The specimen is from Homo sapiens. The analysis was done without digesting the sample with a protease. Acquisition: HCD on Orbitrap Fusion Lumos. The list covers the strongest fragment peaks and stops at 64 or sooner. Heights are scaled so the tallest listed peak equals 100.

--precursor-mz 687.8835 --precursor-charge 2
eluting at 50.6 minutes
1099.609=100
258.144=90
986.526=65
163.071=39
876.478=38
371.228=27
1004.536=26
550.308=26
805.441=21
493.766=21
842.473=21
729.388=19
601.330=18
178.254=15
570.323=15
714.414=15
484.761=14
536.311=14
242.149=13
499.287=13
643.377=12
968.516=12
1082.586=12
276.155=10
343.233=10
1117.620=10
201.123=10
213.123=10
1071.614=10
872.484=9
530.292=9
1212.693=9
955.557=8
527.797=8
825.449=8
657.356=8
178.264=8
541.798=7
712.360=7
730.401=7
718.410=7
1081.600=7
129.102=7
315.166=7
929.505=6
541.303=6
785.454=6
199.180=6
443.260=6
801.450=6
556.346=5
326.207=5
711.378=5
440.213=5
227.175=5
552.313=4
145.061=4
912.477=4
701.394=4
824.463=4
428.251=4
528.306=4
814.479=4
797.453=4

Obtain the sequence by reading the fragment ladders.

Precursor m/z 687.8835, charge 2+, neutral mass 1373.752 Da.

For the y series, read from the C-terminus and start from water plus a proton (19.018):
y2 163.071: +144.053 = a gap, perhaps G + S
y3 276.155: +113.084 = L/I
y(n) 718.410: +442.255 = a gap, left open
y(n) 805.441: +87.031 = S
y(n) 876.478: +71.037 = A
y(n) 1004.536: +128.058 = Q
y(n) 1117.620: +113.084 = L/I
From the last y ion to the intact peptide (MH+): 257.14 = a gap, perhaps E + K, or R + T

b series, read from the N-terminus, starting from a proton (1.007):
b2 145.061: +144.054 = a gap, perhaps G + S
b3 258.144: +113.083 = L/I
b4 371.228: +113.084 = L/I
b5 499.287: +128.059 = Q
b6 570.323: +71.036 = A
b7 657.356: +87.033 = S
b8 785.454: +128.098 = K
b9 872.484: +87.030 = S
b10 986.526: +114.042 = N
b11 1099.609: +113.083 = L/I
b12 1212.693: +113.084 = L/I
The last b ion falls 144.06 short of MH+ minus water, which corresponds to a gap, perhaps G + S

The steps fix (144.054 Da)LLQASKSNLL(144.053 Da), where a mass stands for residues that they leave open. Each L may be isoleucine.

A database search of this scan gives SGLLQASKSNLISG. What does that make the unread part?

- SG: calculated 144.053, observed 144.054
- SG: calculated 144.053, observed 144.053
Calculated mass 1373.751 Da; observed 1373.752 Da.

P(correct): 0.99
Fragment assignments: b2 = 145.061 | y2 = 163.071 | internal-LL-CO = 199.180 | internal-IS = 201.123 | internal-LL = 227.175 | internal-LQ = 242.149 | b3 = 258.144 | y3 = 276.155 | internal-SNL = 315.166 | a4 = 343.233 | b4 = 371.228 | internal-SNLI = 428.251 | internal-KSNL = 443.260 | b10-H2O(2+) = 484.761 | b10(2+) = 493.766 | b5 = 499.287 | b11-H2O(2+) = 541.303 | b11-NH3(2+) = 541.798 | b11(2+) = 550.308 | b6-H2O = 552.313 | b6 = 570.323 | b7 = 657.356 | y7 = 718.410 | b8 = 785.454 | y8 = 805.441 | b9 = 872.484 | y9 = 876.478 | b10-H2O = 968.516 | b10 = 986.526 | y10 = 1004.536 | a11 = 1071.614 | b11-H2O = 1081.600 | b11-NH3 = 1082.586 | b11 = 1099.609 | y11 = 1117.620 | b12 = 1212.693